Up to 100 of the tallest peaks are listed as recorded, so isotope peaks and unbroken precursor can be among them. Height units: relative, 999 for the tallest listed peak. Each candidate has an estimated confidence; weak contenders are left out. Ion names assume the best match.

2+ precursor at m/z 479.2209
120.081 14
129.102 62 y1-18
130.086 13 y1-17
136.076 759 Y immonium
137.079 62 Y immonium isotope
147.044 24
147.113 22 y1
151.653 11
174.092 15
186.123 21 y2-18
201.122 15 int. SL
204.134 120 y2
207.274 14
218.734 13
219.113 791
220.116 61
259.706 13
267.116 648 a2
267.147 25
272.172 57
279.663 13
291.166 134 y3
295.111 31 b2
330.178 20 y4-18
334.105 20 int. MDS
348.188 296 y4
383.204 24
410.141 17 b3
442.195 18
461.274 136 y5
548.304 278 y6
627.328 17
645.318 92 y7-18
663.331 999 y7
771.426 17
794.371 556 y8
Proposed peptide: YMDSLGSGK
Estimated probability: 99%
PTMs: none | Elemental formula: C40H64N10O15S | Precursor error: -0.1 ppm | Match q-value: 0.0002 | Residues the ladder does not order: none

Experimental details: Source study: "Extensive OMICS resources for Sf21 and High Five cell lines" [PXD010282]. The study's record names Spodoptera frugiperda and Trichoplusia ni. The sample: strain: High Five; material: cells; extract: tryptic peptides, high pH reversed-phase prefractionated; method: MaxQuant Andromeda peak list, HCD FTMS. Proteolysis: trypsin. Processing: isotope clusters collapsed and converted to charge 1; other peaks left as measured.